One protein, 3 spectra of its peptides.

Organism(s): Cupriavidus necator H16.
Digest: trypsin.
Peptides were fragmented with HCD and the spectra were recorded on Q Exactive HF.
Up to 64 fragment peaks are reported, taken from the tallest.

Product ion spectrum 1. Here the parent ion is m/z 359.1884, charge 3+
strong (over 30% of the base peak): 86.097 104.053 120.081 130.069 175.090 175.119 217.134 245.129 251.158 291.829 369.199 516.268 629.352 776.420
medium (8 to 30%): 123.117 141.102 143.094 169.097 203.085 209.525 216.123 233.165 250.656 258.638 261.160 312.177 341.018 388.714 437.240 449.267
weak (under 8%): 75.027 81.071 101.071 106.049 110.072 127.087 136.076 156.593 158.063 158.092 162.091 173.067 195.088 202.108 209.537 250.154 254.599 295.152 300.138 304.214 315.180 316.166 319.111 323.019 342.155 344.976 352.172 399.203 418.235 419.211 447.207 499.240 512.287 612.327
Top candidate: MAPFIFGHR (almost certain)
Assignments: y_4 (516.268) | imm(M) (104.053) | a_2 (175.090) | internal-PF-28 (217.134) | imm(F) (120.081) | y_5 (629.352) | internal-PF (245.129) | imm(L/I) (86.097) | y_3 (369.199) | y_6 (776.420) | y_7^3+ (291.829) | y_1 (175.119) | b_2 (203.085) | y_7^2+ (437.240) | internal-FI-28 (233.165) | internal-AP-28 (141.102) | internal-AP (169.097) | y_2 (312.177) | y_4^2+ (258.638) | y_6^2+ (388.714) | internal-FI (261.160) | y_5^2+ (315.180) | internal-APF (316.166) | imm(H) (110.072) | y_2^2+ (156.593) | b_3 (300.138) | y_4-17 (499.240) | y_5-17 (612.327) | internal-FGH (342.155) | y_1-17 (158.092) | y_2-17 (295.152) | internal-GH (195.088) | y_3-17 (352.172) | a_4 (419.211) | b_4 (447.207)

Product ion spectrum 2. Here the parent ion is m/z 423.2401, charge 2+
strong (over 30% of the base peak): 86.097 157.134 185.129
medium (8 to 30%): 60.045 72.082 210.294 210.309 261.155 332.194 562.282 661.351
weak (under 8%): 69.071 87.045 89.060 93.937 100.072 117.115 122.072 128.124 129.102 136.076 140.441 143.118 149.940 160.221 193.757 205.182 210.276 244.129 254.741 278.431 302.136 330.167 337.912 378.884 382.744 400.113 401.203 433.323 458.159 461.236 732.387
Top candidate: IAVTEANK (almost certain)
Assignments: imm(L/I) (86.097) | a_2 (157.134) | b_2 (185.129) | imm(V) (72.082) | y_5 (562.282) | y_6 (661.351) | y_2 (261.155) | y_3 (332.194) | y_1-18 (129.102) | y_7 (732.387) | y_4 (461.236) | y_2-17 (244.129) | internal-AVTE (401.203) | internal-TEA (302.136) | internal-VTE (330.167)

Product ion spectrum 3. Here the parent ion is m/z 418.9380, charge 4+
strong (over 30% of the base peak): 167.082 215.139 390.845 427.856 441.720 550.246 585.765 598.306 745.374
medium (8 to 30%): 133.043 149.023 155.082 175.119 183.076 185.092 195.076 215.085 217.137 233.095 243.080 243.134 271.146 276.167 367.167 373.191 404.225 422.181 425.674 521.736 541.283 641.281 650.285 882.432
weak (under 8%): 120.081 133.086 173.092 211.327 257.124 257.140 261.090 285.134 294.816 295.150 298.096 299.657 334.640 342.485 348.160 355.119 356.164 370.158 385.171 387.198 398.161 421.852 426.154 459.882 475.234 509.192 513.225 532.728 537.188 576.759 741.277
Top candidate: EMLEAGC[+57.0215]HFGHQTR (almost certain)
Assignments: y_10^2+ (585.765) | y_9^2+ (550.246) | y_5 (598.306) | y_6 (745.374) | y_10^3+ (390.845) | internal-LE-28 (215.139) | y_7^2+ (441.720) | y_3 (404.225) | y_11-18^2+ (641.281) | y_11^2+ (650.285) | y_9^3+ (367.167) | internal-LE (243.134) | a_2 (233.095) | y_6^2+ (373.191) | y_8^2+ (521.736) | y_2 (276.167) | y_1 (175.119) | y_7 (882.432) | y_4^2+ (271.146) | y_4 (541.283) | imm(C(cam)) (133.043) | b_2-18 (243.080) | y_5^2+ (299.657) | y_8^3+ (348.160) | imm(F) (120.081) | b_3-18 (356.164) | internal-GC[+57.0215]H (355.119) | internal-HF (285.134) | y_8-17^2+ (513.225) | internal-HF-28 (257.140) | internal-C[+57.0215]H (298.096) | b_2 (261.090) | y_7^3+ isotope (295.150) | y_3-17 (387.198) | y_10-18^2+ (576.759) | y_7^3+ (294.816) | internal-AGC[+57.0215]H (426.154)

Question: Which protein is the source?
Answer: Small ribosomal subunit protein uS2 (rpsB, Q0KA16).

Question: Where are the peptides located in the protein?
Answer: EMLEAGCHFGHQTR (7-20), MAPFIFGHR (26-34), IAVTEANK (170-177).

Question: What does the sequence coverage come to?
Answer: 31 of the 248 residues, or 12%.